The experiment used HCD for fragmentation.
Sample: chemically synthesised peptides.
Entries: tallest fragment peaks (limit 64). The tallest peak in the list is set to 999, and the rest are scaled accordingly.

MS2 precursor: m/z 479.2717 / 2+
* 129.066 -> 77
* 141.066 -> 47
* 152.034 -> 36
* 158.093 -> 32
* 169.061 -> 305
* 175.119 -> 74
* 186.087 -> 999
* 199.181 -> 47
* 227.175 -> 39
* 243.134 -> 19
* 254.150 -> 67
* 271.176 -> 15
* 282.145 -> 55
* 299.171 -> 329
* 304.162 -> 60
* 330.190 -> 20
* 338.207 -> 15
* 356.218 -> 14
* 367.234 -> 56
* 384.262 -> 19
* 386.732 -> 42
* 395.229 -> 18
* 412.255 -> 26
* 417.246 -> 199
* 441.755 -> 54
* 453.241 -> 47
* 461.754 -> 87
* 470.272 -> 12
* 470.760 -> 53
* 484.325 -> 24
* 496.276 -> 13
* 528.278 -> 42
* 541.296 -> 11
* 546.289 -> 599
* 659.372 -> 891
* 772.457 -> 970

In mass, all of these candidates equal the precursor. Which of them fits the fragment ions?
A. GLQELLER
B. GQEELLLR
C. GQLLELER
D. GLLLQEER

Candidate C, GQLLELER. Compare the matched b and y ions: 7 for A, 4 for B, 12 for C and 2 for D.

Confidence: 0.99
Fragment matches:
y1 +R 175.119
y2 +E 304.162
y3 +L 417.246
y4 +E 546.289
y5 +L 659.372
y5 2+ 330.190
y6 +L 772.457
y6 2+ 386.732
b2 +GQ 186.087
b3 +L 299.171
b4 +L 412.255
b5 +E 541.296
y4-H2O 528.278
y7-H2O 2+ 441.755
b2-NH3 169.061
b3-NH3 282.145
b4-NH3 395.229
a2 158.093
a3 271.176
a4 384.262
prec-H2O 2+ 470.272
prec-NH3 2+ 470.760
LL-CO internal 199.181
LL internal 227.175
LE internal 243.134
LLE-H2O internal 338.207
LLE internal 356.218